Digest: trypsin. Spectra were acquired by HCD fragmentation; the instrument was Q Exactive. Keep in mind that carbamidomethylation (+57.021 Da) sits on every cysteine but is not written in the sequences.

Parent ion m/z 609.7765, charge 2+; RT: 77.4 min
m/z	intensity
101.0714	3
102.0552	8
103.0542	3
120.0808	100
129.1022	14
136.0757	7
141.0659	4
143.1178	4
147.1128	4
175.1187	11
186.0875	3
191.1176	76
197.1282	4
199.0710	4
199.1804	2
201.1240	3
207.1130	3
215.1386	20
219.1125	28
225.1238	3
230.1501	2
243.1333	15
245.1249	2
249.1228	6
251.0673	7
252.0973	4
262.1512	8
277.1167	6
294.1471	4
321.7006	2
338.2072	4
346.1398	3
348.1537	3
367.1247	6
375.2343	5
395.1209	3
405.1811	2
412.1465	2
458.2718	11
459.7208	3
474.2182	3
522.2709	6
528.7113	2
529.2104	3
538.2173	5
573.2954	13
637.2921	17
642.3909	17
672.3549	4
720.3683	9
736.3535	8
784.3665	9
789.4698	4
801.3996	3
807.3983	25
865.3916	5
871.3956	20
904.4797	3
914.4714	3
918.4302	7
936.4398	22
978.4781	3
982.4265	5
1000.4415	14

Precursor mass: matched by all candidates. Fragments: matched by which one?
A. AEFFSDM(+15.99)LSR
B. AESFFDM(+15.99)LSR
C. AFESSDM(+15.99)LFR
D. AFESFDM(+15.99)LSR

The peptide is AFESFDM(+15.99)LSR (D).

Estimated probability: 99%
Peak labels: 120.0808 -> F immonium, 191.1176 -> a2, 219.1125 -> b2, 807.3983 -> y7-CH4SO, 936.4398 -> y8-CH4SO, 871.3956 -> y7, 637.2921 -> y5, 1000.4415 -> y8, 573.2954 -> y5-CH4SO, 175.1187 -> y1, 458.2718 -> y4-CH4SO, 720.3683 -> y6-CH4SO, 784.3665 -> y6, 102.0552 -> E immonium, 262.1512 -> y2, 249.1228 -> int(FE-CO), 522.2709 -> y4, 277.1167 -> int(FE), 982.4265 -> y8-H2O, 375.2343 -> y3, 348.1537 -> b3, 201.1240 -> int(LS), 245.1249 -> y2-NH3